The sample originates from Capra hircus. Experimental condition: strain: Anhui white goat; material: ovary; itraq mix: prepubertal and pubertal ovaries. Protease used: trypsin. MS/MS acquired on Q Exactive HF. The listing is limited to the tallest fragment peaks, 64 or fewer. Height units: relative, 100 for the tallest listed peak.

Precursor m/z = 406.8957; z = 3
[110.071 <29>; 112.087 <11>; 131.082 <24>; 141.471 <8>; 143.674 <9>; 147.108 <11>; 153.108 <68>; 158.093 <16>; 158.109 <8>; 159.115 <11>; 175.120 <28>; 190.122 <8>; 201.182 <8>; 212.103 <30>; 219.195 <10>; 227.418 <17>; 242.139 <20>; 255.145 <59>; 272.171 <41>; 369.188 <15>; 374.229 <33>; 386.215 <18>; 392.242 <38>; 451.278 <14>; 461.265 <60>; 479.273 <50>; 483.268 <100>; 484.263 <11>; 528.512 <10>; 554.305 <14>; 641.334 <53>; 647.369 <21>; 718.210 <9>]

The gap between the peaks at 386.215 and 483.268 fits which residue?
The match is proline (P): gap 97.053, residue mass 97.053.

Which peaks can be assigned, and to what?
175.120 y1 +R, 272.171 y2 +P, 386.215 y3 +N, 483.268 y4 +P, 242.139 y4^2+, 554.305 y5 +A, 641.334 y6 +S, 392.242 b1 +[iTRAQ8plex]-S, 479.273 b2 +S, 158.093 y1-NH3, 255.145 y2-NH3, 369.188 y3-NH3, 461.265 b2-H2O, 647.369 b4-H2O, 451.278 a2, 212.103 int. PN, 112.087 R-NH3 immonium

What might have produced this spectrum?
[iTRAQ8plex]-SSVSAPNPR
Probability: 0.99

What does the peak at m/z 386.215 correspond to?
The peak at m/z 386.215 comes from y3, that is, the last 3 residues (NPR), charge 1+.